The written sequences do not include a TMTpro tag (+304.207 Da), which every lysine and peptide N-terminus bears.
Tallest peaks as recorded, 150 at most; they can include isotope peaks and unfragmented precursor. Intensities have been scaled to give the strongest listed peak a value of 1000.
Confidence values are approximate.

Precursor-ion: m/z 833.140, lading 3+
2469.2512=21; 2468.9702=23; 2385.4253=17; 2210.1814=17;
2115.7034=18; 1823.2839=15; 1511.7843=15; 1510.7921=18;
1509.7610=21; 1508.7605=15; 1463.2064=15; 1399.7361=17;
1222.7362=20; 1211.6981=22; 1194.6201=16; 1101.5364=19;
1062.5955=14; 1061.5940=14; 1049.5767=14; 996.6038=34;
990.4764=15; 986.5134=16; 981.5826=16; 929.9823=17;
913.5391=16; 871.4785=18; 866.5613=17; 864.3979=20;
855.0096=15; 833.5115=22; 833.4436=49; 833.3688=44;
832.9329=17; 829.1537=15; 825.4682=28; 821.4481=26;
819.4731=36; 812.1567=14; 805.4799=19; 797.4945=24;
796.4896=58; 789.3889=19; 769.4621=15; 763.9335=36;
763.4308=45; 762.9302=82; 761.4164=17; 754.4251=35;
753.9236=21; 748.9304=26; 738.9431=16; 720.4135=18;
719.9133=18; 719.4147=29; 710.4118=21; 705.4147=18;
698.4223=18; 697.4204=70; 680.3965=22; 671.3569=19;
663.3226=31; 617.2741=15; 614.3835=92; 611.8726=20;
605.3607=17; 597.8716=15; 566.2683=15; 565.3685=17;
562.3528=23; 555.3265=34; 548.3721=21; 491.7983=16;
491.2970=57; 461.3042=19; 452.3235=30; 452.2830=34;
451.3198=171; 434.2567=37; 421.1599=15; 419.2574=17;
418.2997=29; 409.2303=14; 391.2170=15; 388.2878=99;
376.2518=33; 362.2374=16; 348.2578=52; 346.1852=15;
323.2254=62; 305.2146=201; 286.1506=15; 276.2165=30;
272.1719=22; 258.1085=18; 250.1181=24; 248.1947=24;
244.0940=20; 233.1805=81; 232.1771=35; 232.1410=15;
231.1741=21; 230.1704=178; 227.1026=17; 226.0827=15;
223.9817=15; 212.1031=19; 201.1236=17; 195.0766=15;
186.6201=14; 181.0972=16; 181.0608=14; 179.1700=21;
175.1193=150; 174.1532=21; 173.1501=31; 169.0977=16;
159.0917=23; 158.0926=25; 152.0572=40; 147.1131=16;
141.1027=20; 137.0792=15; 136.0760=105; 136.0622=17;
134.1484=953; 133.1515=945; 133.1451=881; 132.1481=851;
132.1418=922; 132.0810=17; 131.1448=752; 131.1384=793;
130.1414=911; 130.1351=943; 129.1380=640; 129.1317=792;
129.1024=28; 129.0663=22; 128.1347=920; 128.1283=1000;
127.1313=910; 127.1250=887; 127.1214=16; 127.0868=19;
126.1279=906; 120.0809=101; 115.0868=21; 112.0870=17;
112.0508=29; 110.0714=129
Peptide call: EKDQLSQSIVM(+15.99)YK
Match confidence: 99%
Modifications: oxidation on M11 | Calculated monoisotopic mass: 2496.4079 Da | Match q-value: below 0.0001 | Taxon: Homo sapiens | Measured neutral mass: 2496.398 Da | Residues the ladder does not order: S6-Q7
Labelled peaks:
451.3198: y(1)+
614.3835: y(2)+
761.4164: y(3)+
434.2567: b(1)+
866.5613: b(2)+
981.5826: b(3)+
491.2970: b(3)++
555.3265: b(4)++
1222.7362: b(5)+
611.8726: b(5)++
719.4147: b(7)++
762.9302: b(8)++
819.4731: b(9)++
697.4204: y(3)-CH4SO+
796.4896: y(4)-CH4SO+
996.6038: y(6)-CH4SO+
1211.6981: y(8)-CH4SO+
710.4118: b(7)-H2O++
753.9236: b(8)-H2O++
136.0760: imm Y
305.2146: intact tag
126.1279: tag reporter
127.1214: tag reporter
127.1250: tag reporter
127.1313: tag reporter
128.1283: tag reporter
128.1347: tag reporter
129.1317: tag reporter
129.1380: tag reporter
130.1351: tag reporter
130.1414: tag reporter
131.1384: tag reporter
131.1448: tag reporter
132.1418: tag reporter
132.1481: tag reporter
133.1451: tag reporter
133.1515: tag reporter
134.1484: tag reporter
137.0792: imm Y isotope
452.3235: y(1)+ isotope
491.7983: b(3)++ isotope
698.4223: y(3)-CH4SO+ isotope
719.9133: b(7)++ isotope
720.4135: b(7)++ 2nd isotope
754.4251: b(8)-H2O++ isotope
763.4308: b(8)++ isotope
763.9335: b(8)++ 2nd isotope
797.4945: y(4)-CH4SO+ isotope

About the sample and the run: Sample organism: Homo sapiens. Sample conditions: strain: LNCaP; material: nuclear lysate. Protein cleavage by trypsin. Peptides were fragmented with HCD and the spectra were recorded on Orbitrap Exploris 480.